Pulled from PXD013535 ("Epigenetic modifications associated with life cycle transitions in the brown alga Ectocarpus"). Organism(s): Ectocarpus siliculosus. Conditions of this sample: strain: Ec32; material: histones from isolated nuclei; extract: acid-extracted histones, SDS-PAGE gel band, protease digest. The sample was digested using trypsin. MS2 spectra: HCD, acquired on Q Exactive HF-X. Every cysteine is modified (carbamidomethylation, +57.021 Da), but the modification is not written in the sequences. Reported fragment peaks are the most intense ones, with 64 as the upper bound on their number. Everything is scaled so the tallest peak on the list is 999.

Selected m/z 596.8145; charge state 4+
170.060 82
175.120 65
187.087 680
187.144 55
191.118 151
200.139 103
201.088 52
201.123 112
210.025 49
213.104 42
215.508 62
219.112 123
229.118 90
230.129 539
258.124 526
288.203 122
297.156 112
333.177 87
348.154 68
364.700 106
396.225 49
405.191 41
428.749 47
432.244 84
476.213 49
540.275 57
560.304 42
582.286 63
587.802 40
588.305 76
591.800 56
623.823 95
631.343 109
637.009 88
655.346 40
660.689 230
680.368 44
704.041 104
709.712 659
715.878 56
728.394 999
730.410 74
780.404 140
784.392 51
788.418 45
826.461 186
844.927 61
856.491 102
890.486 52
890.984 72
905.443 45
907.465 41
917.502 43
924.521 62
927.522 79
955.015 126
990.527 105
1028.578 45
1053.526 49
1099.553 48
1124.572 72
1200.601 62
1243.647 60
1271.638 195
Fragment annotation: int FA-CO at 191.12 | int AK at 200.14 | int AE at 201.09 | int FA at 219.11 | a2 at 230.13 | b2 at 258.12 | int PAQ at 297.16 | y3 at 333.18 | int FAE at 348.15 | y7++ at 364.70 | int PAQV at 396.23 | b3 at 405.19 | y8++ at 428.75 | y4 at 432.24 | int FAEQ at 476.21 | y5 at 560.30 | int PAQVGE at 582.29 | y6 at 631.34 | y18+++ at 637.01 | y19+++ at 660.69 | y20+++ at 709.71 | y7 at 728.39 | y16++ at 826.46 | y8 at 856.49 | y17++ at 890.49 | y17++ isotope at 890.98 | y9 at 927.52 | y18++ at 955.02 | y19++ at 990.53 | y10 at 1028.58
Best hit: AWFAEQPRPTATTAKPAQVGEK, 99%
PTMs: none
Formula: C107H166N30O32
Monoisotopic mass: 2383.2284 Da
Mass error: +0.2 ppm
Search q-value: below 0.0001
Measured neutral mass: 2383.229 Da